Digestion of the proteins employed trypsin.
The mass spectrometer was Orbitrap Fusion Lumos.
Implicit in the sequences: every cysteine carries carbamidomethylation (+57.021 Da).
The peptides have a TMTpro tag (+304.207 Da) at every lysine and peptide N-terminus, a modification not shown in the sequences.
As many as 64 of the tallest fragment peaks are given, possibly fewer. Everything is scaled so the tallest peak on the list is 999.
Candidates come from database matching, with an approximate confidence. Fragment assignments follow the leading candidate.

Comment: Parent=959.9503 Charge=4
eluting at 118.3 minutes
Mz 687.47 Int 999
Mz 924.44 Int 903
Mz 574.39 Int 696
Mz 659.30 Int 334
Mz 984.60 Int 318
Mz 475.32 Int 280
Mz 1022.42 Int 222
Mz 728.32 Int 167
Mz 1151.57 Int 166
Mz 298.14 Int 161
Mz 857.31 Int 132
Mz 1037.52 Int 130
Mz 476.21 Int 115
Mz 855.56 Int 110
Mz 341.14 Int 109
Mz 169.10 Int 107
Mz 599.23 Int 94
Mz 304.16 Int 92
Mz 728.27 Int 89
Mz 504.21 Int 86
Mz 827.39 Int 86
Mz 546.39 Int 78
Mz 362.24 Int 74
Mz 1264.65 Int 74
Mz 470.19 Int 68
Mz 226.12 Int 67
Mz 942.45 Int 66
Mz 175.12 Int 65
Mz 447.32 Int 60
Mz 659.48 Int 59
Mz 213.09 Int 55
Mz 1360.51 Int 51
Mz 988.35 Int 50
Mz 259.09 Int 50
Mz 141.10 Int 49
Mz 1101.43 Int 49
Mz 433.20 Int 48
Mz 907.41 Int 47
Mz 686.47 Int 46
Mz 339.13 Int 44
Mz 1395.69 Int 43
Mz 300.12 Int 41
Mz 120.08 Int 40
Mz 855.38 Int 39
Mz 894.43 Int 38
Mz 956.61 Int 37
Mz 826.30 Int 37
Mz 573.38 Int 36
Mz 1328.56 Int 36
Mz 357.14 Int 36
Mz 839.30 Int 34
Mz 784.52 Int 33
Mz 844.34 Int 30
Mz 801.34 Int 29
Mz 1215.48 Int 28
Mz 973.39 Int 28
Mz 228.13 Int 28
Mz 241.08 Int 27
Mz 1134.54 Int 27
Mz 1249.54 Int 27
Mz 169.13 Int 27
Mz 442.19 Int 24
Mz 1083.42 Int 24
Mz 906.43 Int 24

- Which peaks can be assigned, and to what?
  y_1 +R 175.12 | y_2 +E 304.16 | y_3 +E 433.20 | y_5 +PE 659.30 | y_6 +S[+79.9663] 826.30 | y_8 +PV 1022.42 | y_10 +NL 1249.54 | b_1 +G 362.24 | b_2 +L 475.32 | b_3 +V 574.39 | b_4 +L 687.47 | b_5 +P 784.52 | b_6 +A 855.56 | b_7 +E 984.60 | y_6-H3PO4 728.32 | y_7-H3PO4 827.39 | y_8-H3PO4 924.44 | y_9-H3PO4 1037.52 | y_10-H3PO4 1151.57 | y_11-H3PO4 1264.65 | y_12-H3PO4 1395.69 | a_2 447.32 | a_3 546.39 | a_4 659.48 | a_7 956.61 | int. PA-CO 141.10 | int. PA 169.10 | int. PD 213.09 | int. PQ 226.12 | int. LN 228.13 | int. EE-H2O 241.08 | int. EE 259.09 | int. PAE 298.14 | int. PDS 300.12 | int. PQD 341.14 | int. PDSG 357.14 | int. PQDE 470.19 | int. PDSGF 504.21 | int. PQDEE 599.23 | int. PQDEEE 728.27 | F immonium 120.08

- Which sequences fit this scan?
  GLVLPAEPDSGFPQDEEEEMLNLPVS[+79.9663]PEEER
ID confidence: 99%

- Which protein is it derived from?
  Tight junction-associated protein 1 (Tjap1, Q9DCD5), residues 458 to 488.

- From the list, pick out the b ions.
  b1, b2, b3, b4, b5, b6 and b7.